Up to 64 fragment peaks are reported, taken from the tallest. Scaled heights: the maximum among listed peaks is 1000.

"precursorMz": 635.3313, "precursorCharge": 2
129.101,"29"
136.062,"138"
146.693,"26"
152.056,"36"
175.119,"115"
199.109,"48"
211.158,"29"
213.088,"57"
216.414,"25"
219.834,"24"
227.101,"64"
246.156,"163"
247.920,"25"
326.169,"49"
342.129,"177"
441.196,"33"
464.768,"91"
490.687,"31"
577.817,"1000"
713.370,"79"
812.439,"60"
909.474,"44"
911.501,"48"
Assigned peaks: 175.119 y1; 246.156 y2; 464.768 y8++; 577.817 y10++; 213.088 b2; 342.129 b3; 441.196 b4; 713.370 y6-NH3; 812.439 y7-NH3; 911.501 y8-NH3; 199.109 PE-CO internal; 227.101 PE internal; 326.169 PEV internal
Rank 1: DPEVVAQREAR
How sure: near certain
Modifications: none
Mass error: +0.6 ppm
Explained intensity: 83%
Cleavages seen: 6 of 10
Peptide ends: one end was not made by the enzyme

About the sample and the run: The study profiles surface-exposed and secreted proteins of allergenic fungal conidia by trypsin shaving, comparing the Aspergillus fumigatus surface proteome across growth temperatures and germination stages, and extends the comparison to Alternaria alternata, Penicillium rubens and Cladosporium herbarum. Recorded for this sample: strain: CEA10; material: resting conidia. Protease: trypsin. The spectra were recorded on Q Exactive.